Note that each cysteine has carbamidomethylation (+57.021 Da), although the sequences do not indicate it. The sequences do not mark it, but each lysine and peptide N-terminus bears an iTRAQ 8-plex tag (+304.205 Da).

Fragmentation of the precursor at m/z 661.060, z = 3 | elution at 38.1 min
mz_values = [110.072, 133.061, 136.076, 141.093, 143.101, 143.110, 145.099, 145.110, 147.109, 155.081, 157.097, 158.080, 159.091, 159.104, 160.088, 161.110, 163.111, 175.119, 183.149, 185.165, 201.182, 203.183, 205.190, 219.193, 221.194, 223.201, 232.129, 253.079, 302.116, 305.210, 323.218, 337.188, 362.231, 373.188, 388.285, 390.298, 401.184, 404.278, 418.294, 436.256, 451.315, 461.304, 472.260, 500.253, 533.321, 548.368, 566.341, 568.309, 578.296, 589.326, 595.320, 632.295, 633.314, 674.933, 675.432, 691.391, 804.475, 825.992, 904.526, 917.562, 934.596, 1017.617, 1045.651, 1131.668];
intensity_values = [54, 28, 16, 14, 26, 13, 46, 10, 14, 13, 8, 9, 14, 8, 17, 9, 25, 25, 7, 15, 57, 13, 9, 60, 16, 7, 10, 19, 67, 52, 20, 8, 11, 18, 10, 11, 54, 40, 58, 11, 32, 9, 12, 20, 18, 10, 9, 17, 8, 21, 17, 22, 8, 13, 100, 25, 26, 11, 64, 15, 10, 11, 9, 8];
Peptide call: VETGILKP(+15.99)GMVVN, 0.80; VETGILKPGM(+15.99)VVN, 0.20
From protein: Elongation factor 1-alpha (EF1A, E3T0W9)
Protein's organism: Penaeus vannamei
Neutral mass: 1980.158 Da
Labelled peaks for the first candidate: 133.061: y1, 232.129: y2, 305.210: intact tag, 404.278: b1, 533.321: b2, 675.432: b7++, 691.391: b4, 804.475: b5, 825.992: b10++, 917.562: b6

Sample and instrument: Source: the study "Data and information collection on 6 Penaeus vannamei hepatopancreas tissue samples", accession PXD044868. Biological source: Penaeus vannamei. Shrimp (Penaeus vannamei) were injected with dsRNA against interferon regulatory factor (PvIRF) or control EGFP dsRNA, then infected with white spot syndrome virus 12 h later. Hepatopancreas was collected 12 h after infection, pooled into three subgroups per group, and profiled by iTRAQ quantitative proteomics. Sample conditions: material: hepatopancreas; treatment: white spot syndrome virus infection; time: 12 h post infection. Proteins were digested with trypsin. Instrument of acquisition: Q Exactive HF.